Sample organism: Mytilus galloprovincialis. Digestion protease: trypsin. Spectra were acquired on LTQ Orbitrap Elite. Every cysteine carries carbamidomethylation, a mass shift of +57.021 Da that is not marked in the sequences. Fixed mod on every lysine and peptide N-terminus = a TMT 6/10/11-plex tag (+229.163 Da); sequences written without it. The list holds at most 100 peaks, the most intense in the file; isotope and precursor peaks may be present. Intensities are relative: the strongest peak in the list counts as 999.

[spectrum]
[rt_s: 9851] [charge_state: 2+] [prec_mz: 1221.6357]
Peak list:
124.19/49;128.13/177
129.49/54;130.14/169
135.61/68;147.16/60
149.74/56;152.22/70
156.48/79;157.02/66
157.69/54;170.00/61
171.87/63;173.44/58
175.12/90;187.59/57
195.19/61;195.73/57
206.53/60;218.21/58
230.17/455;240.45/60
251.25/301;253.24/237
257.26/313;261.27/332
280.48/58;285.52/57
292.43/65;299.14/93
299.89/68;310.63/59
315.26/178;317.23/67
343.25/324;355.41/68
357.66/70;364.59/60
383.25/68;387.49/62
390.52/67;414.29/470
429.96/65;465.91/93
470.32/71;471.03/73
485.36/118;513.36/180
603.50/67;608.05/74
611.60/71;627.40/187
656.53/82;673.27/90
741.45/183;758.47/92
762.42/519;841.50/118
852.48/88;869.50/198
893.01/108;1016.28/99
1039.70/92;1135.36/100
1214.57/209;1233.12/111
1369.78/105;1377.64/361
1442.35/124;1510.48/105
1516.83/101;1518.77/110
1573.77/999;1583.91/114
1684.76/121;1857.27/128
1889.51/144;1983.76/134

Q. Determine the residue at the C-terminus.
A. R = arginine.

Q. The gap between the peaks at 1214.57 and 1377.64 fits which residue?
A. The peaks are 163.07 apart, matching tyrosine (Y) with residue mass 163.06.

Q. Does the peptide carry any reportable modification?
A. No, none.

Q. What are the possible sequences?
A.
1) LAVNNQPVYYSSDNVFNIR (near certain, 99%)

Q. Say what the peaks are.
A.
tag reporter: 128.13
tag reporter: 130.14
y1: 175.12
intact tag: 230.17
a1: 315.26
b1: 343.25
b2: 414.29
a3: 485.36
b3: 513.36
b4: 627.40
b5: 741.45
y6: 762.42
a6: 841.50
b6-17: 852.48
b6: 869.50
y10: 1214.57
y11: 1377.64
y13: 1573.77

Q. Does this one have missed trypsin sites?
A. Missed sites: 0.

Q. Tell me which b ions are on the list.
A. b1, b2, b3, b4, b5 and b6.

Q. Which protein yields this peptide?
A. Uncharacterized protein (MGAL_10B005571, A0A8B6DK78), residues 208 to 226 (not unique: other genes encoding it, 1).

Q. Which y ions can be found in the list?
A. y1, y6, y10, y11 and y13.